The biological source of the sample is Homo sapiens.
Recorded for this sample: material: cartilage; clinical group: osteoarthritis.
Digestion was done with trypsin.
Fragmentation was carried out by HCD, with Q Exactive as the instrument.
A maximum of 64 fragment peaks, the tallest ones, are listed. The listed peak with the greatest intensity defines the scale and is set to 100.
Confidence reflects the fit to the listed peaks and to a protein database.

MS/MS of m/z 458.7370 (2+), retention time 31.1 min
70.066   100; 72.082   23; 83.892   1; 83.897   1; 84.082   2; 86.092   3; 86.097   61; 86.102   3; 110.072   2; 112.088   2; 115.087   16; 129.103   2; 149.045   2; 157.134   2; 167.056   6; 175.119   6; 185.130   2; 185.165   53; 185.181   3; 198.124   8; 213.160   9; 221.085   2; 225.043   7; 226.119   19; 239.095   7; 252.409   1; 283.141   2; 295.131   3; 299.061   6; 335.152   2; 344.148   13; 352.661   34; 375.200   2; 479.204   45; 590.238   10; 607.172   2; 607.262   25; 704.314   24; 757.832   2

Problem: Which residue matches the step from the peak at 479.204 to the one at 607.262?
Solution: For a gap of 128.058, the match is glutamine (Q), with residue mass 128.059.

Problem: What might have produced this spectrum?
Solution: VIPQGSC[Carbamidomethyl]R [very high, 99%]

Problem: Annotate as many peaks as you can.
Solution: 175.119 (y1), 335.152 (y2), 479.204 (y4), 607.262 (y5), 704.314 (y6), 352.661 (y6^2), 213.160 (b2), 590.238 (y5-NH3), 295.131 (y5-H2O^2), 344.148 (y6-NH3^2), 185.165 (a2), 198.124 (internal PQ-CO), 226.119 (internal PQ), 283.141 (internal PQG), 70.066 (P immonium), 72.082 (V immonium), 86.097 (L/I immonium), 112.088 (R-NH3 immonium)

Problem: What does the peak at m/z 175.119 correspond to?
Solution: The peak at m/z 175.119 is y1: the last residue (R), charge 1+.

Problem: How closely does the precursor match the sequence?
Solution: The calculated value is m/z 458.7371, and the resulting error is -0.2 ppm.